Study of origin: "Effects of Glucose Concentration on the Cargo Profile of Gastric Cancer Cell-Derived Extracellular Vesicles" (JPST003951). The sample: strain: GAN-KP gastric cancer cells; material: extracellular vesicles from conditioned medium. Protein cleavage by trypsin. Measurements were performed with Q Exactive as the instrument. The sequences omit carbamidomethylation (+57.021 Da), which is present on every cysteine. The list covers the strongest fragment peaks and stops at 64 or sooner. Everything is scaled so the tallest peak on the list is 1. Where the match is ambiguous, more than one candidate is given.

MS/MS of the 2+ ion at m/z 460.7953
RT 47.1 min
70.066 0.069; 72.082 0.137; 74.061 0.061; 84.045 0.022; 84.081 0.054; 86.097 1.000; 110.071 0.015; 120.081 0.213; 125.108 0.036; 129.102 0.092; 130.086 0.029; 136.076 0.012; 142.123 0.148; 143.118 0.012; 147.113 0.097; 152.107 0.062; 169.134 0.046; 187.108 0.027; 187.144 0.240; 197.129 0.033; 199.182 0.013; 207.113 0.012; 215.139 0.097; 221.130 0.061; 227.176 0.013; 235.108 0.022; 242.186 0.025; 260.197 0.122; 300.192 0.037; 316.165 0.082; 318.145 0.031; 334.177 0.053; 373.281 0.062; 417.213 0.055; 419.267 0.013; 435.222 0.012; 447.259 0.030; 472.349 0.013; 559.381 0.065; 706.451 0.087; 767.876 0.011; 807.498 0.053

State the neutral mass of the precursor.
919.576 Da, calculated as (m/z − 1.00728) × 2.

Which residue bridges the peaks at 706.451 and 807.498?
The spacing of 101.047 matches threonine (T), whose residue mass is 101.048.

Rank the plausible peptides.
LTFSVILK
Confidence in the match: 0.99
Other candidates: none

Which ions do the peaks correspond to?
y1 = 147.113, y2 = 260.197, y3 = 373.281, y4 = 472.349, y5 = 559.381, y6 = 706.451, y7 = 807.498, b2 = 215.139, y1-H2O = 129.102, y1-NH3 = 130.086, y2-H2O = 242.186, b2-H2O = 197.129, a2 = 187.144, int SV = 187.108, int IL-CO = 199.182, int FS-CO = 207.113, int IL = 227.176, int FS = 235.108, int SVI = 300.192, int FSV-H2O = 316.165, int FSV = 334.177, int TFSV = 435.222, int FSVI = 447.259, immonium V = 72.082, immonium T = 74.061, immonium K-NH3 = 84.081, immonium L/I = 86.097, immonium F = 120.081

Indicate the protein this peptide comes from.
Integrin alpha-2 (Itga2, Q62469), residues 820 to 827.